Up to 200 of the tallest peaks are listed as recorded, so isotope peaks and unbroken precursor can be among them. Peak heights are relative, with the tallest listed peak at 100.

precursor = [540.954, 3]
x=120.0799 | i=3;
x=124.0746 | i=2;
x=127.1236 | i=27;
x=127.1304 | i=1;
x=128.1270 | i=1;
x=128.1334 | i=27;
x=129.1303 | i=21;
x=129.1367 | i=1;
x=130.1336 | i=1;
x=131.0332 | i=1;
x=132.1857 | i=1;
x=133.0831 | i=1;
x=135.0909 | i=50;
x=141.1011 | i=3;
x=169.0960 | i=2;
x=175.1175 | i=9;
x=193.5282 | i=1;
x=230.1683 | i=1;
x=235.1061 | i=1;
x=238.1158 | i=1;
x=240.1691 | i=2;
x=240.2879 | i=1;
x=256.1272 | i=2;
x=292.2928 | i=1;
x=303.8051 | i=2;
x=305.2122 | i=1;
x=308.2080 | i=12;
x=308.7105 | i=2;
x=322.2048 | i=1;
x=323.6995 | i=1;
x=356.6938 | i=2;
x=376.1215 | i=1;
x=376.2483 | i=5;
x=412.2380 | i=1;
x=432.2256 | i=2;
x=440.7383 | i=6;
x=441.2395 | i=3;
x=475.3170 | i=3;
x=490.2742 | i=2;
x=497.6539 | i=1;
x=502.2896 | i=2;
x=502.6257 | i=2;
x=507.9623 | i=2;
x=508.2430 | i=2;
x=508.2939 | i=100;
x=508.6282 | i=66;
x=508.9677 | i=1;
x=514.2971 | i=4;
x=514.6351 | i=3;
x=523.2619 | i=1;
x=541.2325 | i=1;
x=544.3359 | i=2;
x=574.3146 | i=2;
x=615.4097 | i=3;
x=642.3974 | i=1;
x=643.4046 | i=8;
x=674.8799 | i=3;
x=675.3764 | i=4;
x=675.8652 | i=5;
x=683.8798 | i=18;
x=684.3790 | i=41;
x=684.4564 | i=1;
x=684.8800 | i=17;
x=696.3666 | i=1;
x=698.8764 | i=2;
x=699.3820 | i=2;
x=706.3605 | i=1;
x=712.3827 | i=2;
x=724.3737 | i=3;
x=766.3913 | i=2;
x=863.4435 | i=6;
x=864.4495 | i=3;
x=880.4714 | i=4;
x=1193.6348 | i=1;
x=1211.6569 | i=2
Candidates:
#1 (+304.21)-AVS(+79.97)VPASFFRR (prob. 99%)
Modified residues: a TMTpro tag on the N-terminus and phosphorylation on S3 | Elemental formula: C65[13C]7H115N18[15N]2O20P | Explained intensity: 62% | Bond coverage: 6 of 10 | Source protein: Insulin receptor substrate 4 (IRS4, O14654) | Residues: 425-435 | Species: Homo sapiens
Peak labels: imm F at 120.0799 | reporter at 127.1236 | reporter at 127.1304 | reporter at 128.1270 | reporter at 128.1334 | reporter at 129.1303 | reporter at 129.1367 | reporter at 130.1336 | internal PA-CO at 141.1011 | internal PA at 169.0960 | y_1 at 175.1175 | internal SF at 235.1061 | internal PAS-H2O at 238.1158 | internal PAS at 256.1272 | cleaved tag at 305.2122 | y_5++ at 356.6938 | b_1 at 376.2483 | y_7-NH3++ at 432.2256 | y_7++ at 440.7383 | y_7++ M+1 at 441.2395 | b_2 at 475.3170 | y_8++ at 490.2742 | parent-H3PO4+++ at 508.2939 | parent-H3PO4+++ M+1 at 508.6282 | parent-H3PO4+++ M+2 at 508.9677 | b_3-H3PO4 at 544.3359 | y_10-H3PO4++ at 574.3146 | b_4-H3PO4 at 643.4046 | b_10-H3PO4++ at 674.8799 | b_10-H3PO4++ M+1 at 675.3764 | internal PASFFR at 706.3605 | y_5 at 712.3827 | y_6-NH3 at 766.3913 | y_7-NH3 at 863.4435 | y_7-NH3 M+1 at 864.4495 | y_7 at 880.4714

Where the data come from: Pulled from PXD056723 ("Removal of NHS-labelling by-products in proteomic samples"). The study's record names Homo sapiens and Bos taurus. Experimental condition: strain: Expi293; material: cell line tryptic peptides; treatment: pooled quench conditions; extract: phosphopeptide enriched (Zr IMAC); pooled channels: Tris, hydroxylamine, methylamine quench. Digestion: trypsin. MS/MS on Orbitrap Ascend, fragmentation by HCD.